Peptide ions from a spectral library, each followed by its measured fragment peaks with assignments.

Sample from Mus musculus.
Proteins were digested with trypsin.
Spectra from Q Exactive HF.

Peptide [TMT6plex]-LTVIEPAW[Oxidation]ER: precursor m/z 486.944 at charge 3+
[102.0554,32] = imm. E
[112.0874,4] = imm. R-17
[115.0869,3]
[116.0710,6]
[120.0810,4]
[141.1023,15] = internal PA-28
[157.0758,4]
[158.0925,6] = y1-17
[169.0971,9] = internal PA
[175.0867,18]
[175.1190,34] = y1
[181.0974,4]
[185.0710,5]
[209.0921,4]
[226.1183,3]
[230.1702,50] = tag ion
[244.6162,5] = y3-18^2+
[257.0917,3]
[269.1248,5]
[274.1187,6] = internal AW[Oxidation]
[286.1186,9]
[287.1356,5] = y2-17
[304.1315,3] = internal W[Oxidation]E-28
[304.1615,10] = y2
[314.1134,9] = internal W[Oxidation]E-18
[315.2590,11] = a1
[331.1397,3]
[332.1239,5] = internal W[Oxidation]E
[337.6665,4] = y5^2+
[343.2542,32] = b1
[371.1714,7] = internal PAW[Oxidation]
[376.2760,7]
[386.2596,6]
[400.2757,15]
[400.3113,4]
[416.3070,10] = a2
[426.2912,16] = b2-18
[428.1934,3]
[443.2944,3]
[444.3020,100] = b2
[471.1988,13]
[471.3490,5]
[489.2106,3] = y3-17
[499.3440,12]
[500.2138,3] = internal EPAW[Oxidation]
[506.2364,14] = y3
[515.3757,27] = a3
[525.3602,20] = b3-18
[542.2365,2]
[542.3657,4]
[543.3707,95] = b3
[559.2570,3] = y4-18
[577.2731,27] = y4
[617.2968,3]
[628.4597,5] = a4
[656.3199,3] = y5-18
[656.4550,27] = b4
[657.3004,6] = y5-17
[674.3257,53] = y5
[746.3421,6]
[757.5056,2] = a5
[785.3600,6] = y6-18
[785.4971,11] = b5
[803.3679,4] = y6
Match confidence: 0.90

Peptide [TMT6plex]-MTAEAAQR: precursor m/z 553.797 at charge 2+
[101.0715,24] = imm. Q
[102.0556,12] = imm. E
[110.0719,14]
[112.0873,12] = imm. R-17
[115.0869,9] = internal AA-28
[116.0709,14]
[143.0819,5] = internal AA
[154.0613,14]
[157.1081,4] = y1-18
[158.0924,19] = y1-17
[171.0875,3]
[173.0923,11] = internal TA
[173.1493,5]
[175.1111,4]
[175.1192,91] = y1
[176.1595,4]
[186.1532,4]
[188.1597,10]
[200.1032,10] = internal AQ
[201.0872,10] = internal AE
[225.1352,3]
[226.1186,4]
[230.1704,92] = tag ion
[244.1291,3]
[251.1134,4]
[268.1402,12]
[269.1244,20]
[271.1401,5] = internal AAQ
[272.1242,4] = internal AEA
[286.1511,21] = y2-17
[302.1344,8] = internal TAE
[303.1776,5] = y2
[333.2156,20] = a1
[340.1611,12]
[357.1879,4] = y3-17
[361.2110,26] = b1
[374.2152,5] = y3
[418.2316,3]
[428.2259,4] = y4-17
[445.2520,44] = y4
[462.2590,25] = b2
[489.2698,4]
[505.2998,5] = a3
[533.2965,31] = b3
[536.3299,4]
[574.2934,3] = y5
[634.3413,17] = a4
[645.3318,15] = y6
[661.3367,3]
[662.3395,100] = b4
[687.3691,4]
[705.3810,10] = a5
[733.3080,4]
[733.3764,71] = b5
[746.3802,23] = y7
[776.4186,4] = a6
[804.4144,21] = b6
[877.4216,12]
[931.4323,4]
[932.4362,10]
[935.4349,3]
[948.4553,27]
[949.4589,52]
[952.4688,34]
Match confidence: 0.99

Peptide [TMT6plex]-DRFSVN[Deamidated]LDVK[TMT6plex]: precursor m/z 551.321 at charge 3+
[102.0556,14]
[110.0719,16]
[112.0877,7] = imm. R-17
[120.0813,36] = imm. F
[133.0434,9]
[136.0759,14]
[141.1024,12]
[155.0818,14]
[167.0820,7]
[169.0971,15] = internal SV-18
[175.1193,18]
[187.1081,9] = internal SV
[188.1598,8]
[201.1237,20] = internal N[Deamidated]L-28
[212.1037,6]
[218.1505,7]
[221.1606,7]
[222.1577,7]
[229.1187,7] = internal N[Deamidated]L
[230.1706,100] = tag ion
[251.1532,21] = b2^2+
[284.1248,13]
[288.2037,9]
[298.1395,11]
[301.2447,7]
[329.2393,19]
[343.2558,7]
[345.1971,14] = b1
[354.2060,16]
[362.2240,6]
[368.2042,12] = b4^2+
[376.2763,90] = y1
[403.7401,22]
[426.2508,7]
[439.2586,20]
[442.3231,22]
[459.2758,9] = y6^2+
[473.3287,9]
[475.2517,84] = b6^2+
[475.3449,74] = y2
[484.2735,20] = b2-17
[513.3611,22]
[582.3828,7]
[589.3074,51] = b8^2+
[590.3725,40] = y3
[603.3482,9]
[631.3409,20] = b3-17
[673.3926,12]
[690.3775,9]
[700.3645,14]
[703.4567,27] = y4
[718.3726,35] = b4-17
[747.9156,9]
[748.4153,10]
[787.4314,12]
[789.4448,6]
[792.3698,10]
[818.4875,11] = y5
[915.4917,7]
[932.4714,30] = b6-17
[949.4976,25] = b6
[972.5176,10]
[1160.5822,8] = b8-17
[1177.6074,29] = b8
Match confidence: 0.99

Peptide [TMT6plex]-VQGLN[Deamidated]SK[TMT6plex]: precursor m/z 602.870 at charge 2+
[101.0716,3] = imm. Q
[102.0555,4]
[110.0717,9]
[112.0876,2]
[120.0812,5]
[136.0760,4]
[158.0926,1]
[173.1496,4]
[175.1192,10]
[175.1564,3]
[176.1599,6]
[186.1531,6]
[188.1598,10]
[214.7564,1]
[214.7682,3]
[229.1671,4]
[229.1868,1]
[230.1705,100] = tag ion
[232.1398,1]
[247.1965,4]
[255.1454,2]
[273.2127,1]
[287.1915,4]
[301.2077,1]
[301.2440,17] = a1
[303.1782,1]
[328.2554,1]
[329.2390,20] = b1
[343.2086,6]
[343.2543,1]
[358.2300,2]
[359.2112,1]
[367.2296,4]
[372.2810,1]
[376.2765,16] = y1
[400.2766,1]
[429.3019,2] = a2
[457.2979,12] = b2
[458.2354,2]
[463.3084,42] = y2
[472.2971,1]
[490.3221,1]
[495.2899,2]
[505.3194,2]
[514.3190,11] = b3
[529.3185,2]
[561.3093,1] = y3-17
[578.3362,15] = y3
[599.4104,8] = a4
[600.3556,2]
[627.4050,7] = b4
[645.4139,4]
[691.4173,4] = y4
[721.3972,2]
[742.4308,17] = b5
[748.4416,5] = y5
[810.3923,1]
[858.4899,1] = y6-18
[859.4719,4] = y6-17
[863.4080,4]
[876.4975,4] = y6
[1046.6069,4]
[1047.6085,7]
[1050.6090,4]
Match confidence: 0.99

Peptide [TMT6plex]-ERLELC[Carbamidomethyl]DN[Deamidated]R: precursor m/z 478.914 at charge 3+
[102.0555,25] = imm. E
[110.0719,31]
[112.0875,23] = imm. R-17
[113.0714,6]
[115.0871,12]
[116.0711,16]
[120.0811,9]
[133.0434,17] = imm. C(cam)
[158.0562,8]
[158.0928,23] = y1-17
[169.0609,5]
[175.1192,100] = y1
[230.1263,8]
[230.1706,44] = tag ion
[232.1405,6]
[255.1089,5]
[258.1609,15] = b2^2+
[271.1809,6]
[273.1197,12] = y2-17
[276.0652,7] = internal C[Carbamidomethyl]D
[290.1463,97] = y2
[302.5624,7]
[315.2596,10]
[322.1878,22]
[331.2182,6] = a1
[343.2552,11]
[358.2303,5]
[359.2139,14] = b1
[360.2813,5]
[365.2264,14]
[376.2408,13]
[376.2759,11]
[379.2247,33] = b4^2+
[391.0906,6] = internal C[Carbamidomethyl]DN[Deamidated]
[405.1745,7] = y3
[421.7674,9]
[435.7676,7] = b5^2+
[459.2465,11]
[470.2963,9]
[471.3118,5]
[473.2927,6]
[498.2886,42] = b2-17
[501.7842,17]
[515.7808,6] = b6^2+
[530.2834,10]
[537.3042,8]
[548.1786,6] = y4-17
[565.2043,24] = y4
[573.2949,23] = b7^2+
[583.3780,12]
[611.3722,21] = b3-17
[630.8096,5] = b8^2+
[639.3019,5]
[639.8116,6]
[640.8099,6]
[678.2878,20] = y5
[712.4207,10]
[740.4160,27] = b4-17
[789.3228,6] = y6-18
[807.3314,8] = y6
[853.4975,7] = b5-17
[920.4146,8] = y7
[988.4598,6]
[991.4656,7]
Match confidence: 0.99